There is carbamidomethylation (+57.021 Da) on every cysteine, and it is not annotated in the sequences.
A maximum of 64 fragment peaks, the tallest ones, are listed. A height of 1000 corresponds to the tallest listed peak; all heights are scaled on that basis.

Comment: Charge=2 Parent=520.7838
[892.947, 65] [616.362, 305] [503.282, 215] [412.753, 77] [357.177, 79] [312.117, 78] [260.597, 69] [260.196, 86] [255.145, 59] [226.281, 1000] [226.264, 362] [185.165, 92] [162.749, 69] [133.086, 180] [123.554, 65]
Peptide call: [-17.0265]-QEALLNEIK
Chance of being right: 99%
Could also be: none
Molecular formula: C46H77N11O16; Calculated mass: 1039.5550 Da; Explained intensity: 27%; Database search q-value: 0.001; Taxon: Chlamydomonas reinhardtii; Neutral mass: 1039.553 Da; Residues whose order the peaks leave open: Q1-A3, N6-E7, I8-K9
Annotated peaks: y2 at 260.196 | b3 at 312.117 | internal LNE at 357.177 | y4 at 503.282 | y5 at 616.362

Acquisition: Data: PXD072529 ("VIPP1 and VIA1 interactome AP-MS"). Organisms in this study: Synechocystis sp. PCC 6803 and Chlamydomonas reinhardtii. Sample conditions: extract: co-immunoprecipitation eluate, in-gel trypsin digest. Cleaved with trypsin. Fragmentation technique: HCD.